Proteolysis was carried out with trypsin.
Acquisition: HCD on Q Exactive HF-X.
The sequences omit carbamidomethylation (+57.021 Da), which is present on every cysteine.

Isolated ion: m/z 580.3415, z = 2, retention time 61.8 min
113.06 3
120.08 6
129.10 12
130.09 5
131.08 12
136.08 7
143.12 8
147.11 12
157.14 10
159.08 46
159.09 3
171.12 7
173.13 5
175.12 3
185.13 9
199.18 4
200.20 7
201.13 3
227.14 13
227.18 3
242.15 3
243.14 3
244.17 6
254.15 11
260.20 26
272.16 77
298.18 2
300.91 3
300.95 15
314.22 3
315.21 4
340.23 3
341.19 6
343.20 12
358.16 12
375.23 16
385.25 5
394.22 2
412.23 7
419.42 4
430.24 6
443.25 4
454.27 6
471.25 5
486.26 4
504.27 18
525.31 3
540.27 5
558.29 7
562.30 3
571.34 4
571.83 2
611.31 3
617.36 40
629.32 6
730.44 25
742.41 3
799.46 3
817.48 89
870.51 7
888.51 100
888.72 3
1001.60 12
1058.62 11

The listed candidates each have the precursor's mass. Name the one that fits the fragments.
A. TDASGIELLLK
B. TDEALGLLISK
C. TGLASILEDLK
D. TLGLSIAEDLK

C
Match counts for b and y ions: 3 for A, 2 for B, 14 for C and 8 for D.

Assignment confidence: very high
Assigned peaks: 129.10 [y1-18] | 130.09 [y1-17] | 131.08 [a2] | 143.12 [int(GL-28)] | 147.11 [y1] | 157.14 [int(LA-28)] | 159.08 [b2] | 171.12 [int(GL)] | 173.13 [int(SI-28)] | 185.13 [int(LA)] | 199.18 [int(IL-28)] | 201.13 [int(SI)] | 227.18 [int(IL)] | 242.15 [int(GLA)] | 243.14 [int(LE)] | 244.17 [a3] | 254.15 [b3-18] | 260.20 [y2] | 272.16 [b3] | 315.21 [a4] | 343.20 [b4] | 358.16 [int(LED)] | 375.23 [y3] | 385.25 [int(LASI)] | 412.23 [b5-18] | 430.24 [b5] | 471.25 [int(ILED)] | 486.26 [y4-18] | 504.27 [y4] | 525.31 [b6-18] | 571.83 [precursor-17^2] | 617.36 [y5] | 730.44 [y6] | 799.46 [y7-18] | 817.48 [y7] | 870.51 [y8-18] | 888.51 [y8] | 1001.60 [y9] | 1058.62 [y10]